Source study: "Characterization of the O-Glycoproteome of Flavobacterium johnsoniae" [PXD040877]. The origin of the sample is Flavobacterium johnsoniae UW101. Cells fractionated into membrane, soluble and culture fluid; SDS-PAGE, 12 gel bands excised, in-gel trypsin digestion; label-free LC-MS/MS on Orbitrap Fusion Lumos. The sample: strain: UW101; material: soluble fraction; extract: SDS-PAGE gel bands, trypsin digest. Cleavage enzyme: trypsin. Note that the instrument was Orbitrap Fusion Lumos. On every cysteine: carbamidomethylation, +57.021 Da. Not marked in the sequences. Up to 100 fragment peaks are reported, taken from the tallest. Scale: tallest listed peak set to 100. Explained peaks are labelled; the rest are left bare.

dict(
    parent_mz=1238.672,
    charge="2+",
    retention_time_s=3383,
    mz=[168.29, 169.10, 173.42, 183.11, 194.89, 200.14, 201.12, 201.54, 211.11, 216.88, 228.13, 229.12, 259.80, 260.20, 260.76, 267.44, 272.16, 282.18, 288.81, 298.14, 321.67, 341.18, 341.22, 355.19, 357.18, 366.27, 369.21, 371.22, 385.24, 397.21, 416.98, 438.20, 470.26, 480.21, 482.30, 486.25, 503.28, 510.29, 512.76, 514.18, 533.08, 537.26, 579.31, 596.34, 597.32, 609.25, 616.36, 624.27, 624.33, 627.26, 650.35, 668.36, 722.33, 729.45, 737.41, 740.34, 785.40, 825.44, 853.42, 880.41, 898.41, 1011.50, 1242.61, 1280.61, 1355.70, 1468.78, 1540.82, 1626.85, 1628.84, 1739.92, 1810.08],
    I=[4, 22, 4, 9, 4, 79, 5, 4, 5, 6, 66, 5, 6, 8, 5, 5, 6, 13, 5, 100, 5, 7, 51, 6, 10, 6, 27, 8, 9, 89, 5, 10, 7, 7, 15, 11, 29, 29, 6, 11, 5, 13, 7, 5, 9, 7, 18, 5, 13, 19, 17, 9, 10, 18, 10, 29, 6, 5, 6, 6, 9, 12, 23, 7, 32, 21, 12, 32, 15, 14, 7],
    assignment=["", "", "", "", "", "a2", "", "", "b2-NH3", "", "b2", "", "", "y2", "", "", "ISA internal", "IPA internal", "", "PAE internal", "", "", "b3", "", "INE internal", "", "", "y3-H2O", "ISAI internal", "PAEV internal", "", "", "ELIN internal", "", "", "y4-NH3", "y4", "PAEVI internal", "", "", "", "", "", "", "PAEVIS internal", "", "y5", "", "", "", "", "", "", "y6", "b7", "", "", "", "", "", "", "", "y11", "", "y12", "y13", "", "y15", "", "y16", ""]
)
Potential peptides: {"NLIPAEVISAIIN[Ammonia-loss]GTEELINELK": "more likely than not, 70%"}
Measured neutral mass: 2475.329 Da